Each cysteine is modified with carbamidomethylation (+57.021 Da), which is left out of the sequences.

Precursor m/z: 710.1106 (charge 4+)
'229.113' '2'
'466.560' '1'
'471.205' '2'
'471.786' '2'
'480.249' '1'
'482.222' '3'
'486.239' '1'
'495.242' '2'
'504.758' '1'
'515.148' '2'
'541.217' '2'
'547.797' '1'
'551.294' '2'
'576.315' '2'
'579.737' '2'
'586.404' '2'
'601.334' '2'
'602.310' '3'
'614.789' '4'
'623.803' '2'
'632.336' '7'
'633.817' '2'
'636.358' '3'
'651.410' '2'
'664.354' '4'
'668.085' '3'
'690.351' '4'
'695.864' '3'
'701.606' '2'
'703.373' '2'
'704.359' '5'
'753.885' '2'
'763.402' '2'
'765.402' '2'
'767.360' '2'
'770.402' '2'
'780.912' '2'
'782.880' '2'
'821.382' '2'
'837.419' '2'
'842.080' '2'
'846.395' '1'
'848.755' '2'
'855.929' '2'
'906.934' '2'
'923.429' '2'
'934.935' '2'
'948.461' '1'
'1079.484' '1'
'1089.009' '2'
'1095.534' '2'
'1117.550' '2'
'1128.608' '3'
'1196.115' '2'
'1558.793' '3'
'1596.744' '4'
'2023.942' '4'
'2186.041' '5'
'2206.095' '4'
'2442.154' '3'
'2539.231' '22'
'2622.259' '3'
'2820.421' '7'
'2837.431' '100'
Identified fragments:
2837.431: precursor
2539.231: y22
632.336: y5
2023.942: y17
2206.095: b20
614.789: y10-NH3^2+
1558.793: y13
2442.154: y21
651.410: b7
1117.550: y9
495.242: y8^2+
486.239: y8-H2O^2+
Interpretation: GLKPGVVYEGQLISIQQYGHQEVTR + a calcium ion in place of two protons (+37.947 Da) (site open)
Chance of being right: 0.40

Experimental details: The sample comes from Homo sapiens. Peptides were generated by digestion with trypsin. Recorded on timsTOF Pro. The software merged each recognised isotope cluster into one peak at charge 1.